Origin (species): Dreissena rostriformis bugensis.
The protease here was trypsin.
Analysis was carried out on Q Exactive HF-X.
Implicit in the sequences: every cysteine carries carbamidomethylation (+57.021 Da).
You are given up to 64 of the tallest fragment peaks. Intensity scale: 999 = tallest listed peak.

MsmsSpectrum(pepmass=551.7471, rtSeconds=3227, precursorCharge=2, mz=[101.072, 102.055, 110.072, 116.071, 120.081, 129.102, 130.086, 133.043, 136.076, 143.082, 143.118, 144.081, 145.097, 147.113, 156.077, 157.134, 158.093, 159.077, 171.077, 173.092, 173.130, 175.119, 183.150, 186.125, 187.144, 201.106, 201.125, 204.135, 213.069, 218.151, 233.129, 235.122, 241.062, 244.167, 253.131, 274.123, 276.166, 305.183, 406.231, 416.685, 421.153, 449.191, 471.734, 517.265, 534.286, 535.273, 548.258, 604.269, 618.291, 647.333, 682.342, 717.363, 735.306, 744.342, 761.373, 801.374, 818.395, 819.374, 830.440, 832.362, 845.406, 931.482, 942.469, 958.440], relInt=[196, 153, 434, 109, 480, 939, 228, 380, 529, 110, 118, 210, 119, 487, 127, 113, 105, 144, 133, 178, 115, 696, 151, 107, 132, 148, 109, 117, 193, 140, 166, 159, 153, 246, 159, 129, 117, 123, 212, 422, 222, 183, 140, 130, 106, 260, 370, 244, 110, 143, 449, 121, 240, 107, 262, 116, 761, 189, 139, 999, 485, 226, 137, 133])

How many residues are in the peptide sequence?
Its length is 9 residues.

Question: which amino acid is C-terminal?
K, lysine.

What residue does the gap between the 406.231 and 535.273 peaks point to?
The observed gap, 129.042, agrees with the residue mass of glutamate (E), 129.043.

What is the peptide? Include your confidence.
{"CPYFETSAK": 0.99}

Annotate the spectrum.
E immonium 102.055
F immonium 120.081
y1-H2O+ 129.102
y1-NH3+ 130.086
a1+ 133.043
Y immonium 136.076
y1+ 147.113
y2-NH3+ 201.125
y2+ 218.151
y3+ 305.183
y4+ 406.231
b3+ 421.153
y8++ 471.734
y5-H2O+ 517.265
y5+ 535.273
y6+ 682.342
y7+ 845.406